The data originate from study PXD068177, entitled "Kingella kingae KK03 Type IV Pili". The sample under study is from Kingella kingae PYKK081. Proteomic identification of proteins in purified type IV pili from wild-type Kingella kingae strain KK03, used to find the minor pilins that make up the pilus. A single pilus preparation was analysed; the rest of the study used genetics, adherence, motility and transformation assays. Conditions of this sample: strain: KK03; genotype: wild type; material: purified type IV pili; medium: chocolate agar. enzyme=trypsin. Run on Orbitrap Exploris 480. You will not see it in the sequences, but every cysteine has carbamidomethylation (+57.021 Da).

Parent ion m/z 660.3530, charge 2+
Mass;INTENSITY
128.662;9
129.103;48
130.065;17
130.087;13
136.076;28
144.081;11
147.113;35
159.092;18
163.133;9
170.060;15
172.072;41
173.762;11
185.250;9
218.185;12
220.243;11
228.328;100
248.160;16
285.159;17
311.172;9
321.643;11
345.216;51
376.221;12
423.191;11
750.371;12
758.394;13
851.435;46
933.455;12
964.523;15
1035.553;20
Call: GNIAITGMVSGTAK
Conf.: 0.99
Runners-up: none close
Mods: none
Theoretical neutral mass: 1318.6915 Da
Intensity explained: 41%
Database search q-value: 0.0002
Protein match: Serralysin (NCTC10529_01671, A0AAX2J4U5)
Residues: 35-48
Organism: Kingella kingae
Neutral mass: 1318.691 Da
Residues whose order the peaks leave open: G1-N2, T6-M8, V9-S10, G11-A13
Assigned peaks:
y1-H2O: 129.103
y1-NH3: 130.087
y1: 147.113
b2: 172.072
b3: 285.159
y4: 376.221
b8: 758.394
y9: 851.435
y10: 964.523
y11: 1035.553